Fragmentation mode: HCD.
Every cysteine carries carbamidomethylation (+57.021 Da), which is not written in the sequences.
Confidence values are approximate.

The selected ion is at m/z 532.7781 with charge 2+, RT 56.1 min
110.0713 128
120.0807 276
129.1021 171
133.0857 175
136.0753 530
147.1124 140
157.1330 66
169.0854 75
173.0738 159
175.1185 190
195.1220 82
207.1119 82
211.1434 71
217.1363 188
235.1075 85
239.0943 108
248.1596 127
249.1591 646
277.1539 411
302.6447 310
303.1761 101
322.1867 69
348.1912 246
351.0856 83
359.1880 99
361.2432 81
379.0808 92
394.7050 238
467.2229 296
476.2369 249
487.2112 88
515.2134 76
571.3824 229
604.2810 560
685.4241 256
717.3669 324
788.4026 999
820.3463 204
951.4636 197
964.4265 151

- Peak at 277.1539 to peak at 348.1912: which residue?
  gap=71.0373; residue=alanine (A); residue mass=71.0371

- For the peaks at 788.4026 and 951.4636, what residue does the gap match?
  The distance between the peaks is 163.0610, which fits the residue mass of tyrosine (Y), 163.0633.

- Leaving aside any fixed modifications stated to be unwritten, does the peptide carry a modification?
  No.

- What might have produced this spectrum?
  LYALHYER
Confidence: 99%
Other contenders: n/a

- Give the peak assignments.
  175.1185 [y_1], 467.2229 [y_3], 604.2810 [y_4], 302.6447 [y_4++], 717.3669 [y_5], 359.1880 [y_5++], 788.4026 [y_6], 394.7050 [y_6++], 951.4636 [y_7], 476.2369 [y_7++], 277.1539 [b_2], 348.1912 [b_3], 249.1591 [a_2], 207.1119 [YA-CO internal], 235.1075 [YA internal], 322.1867 [ALH internal], 110.0713 [immonium H], 136.0753 [immonium Y]

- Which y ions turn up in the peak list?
  y1, y3, y4, y5, y6 and y7.

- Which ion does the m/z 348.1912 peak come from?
  The m/z 348.1912 peak is b_3, meaning the first 3 residues (LYA), charge 1+.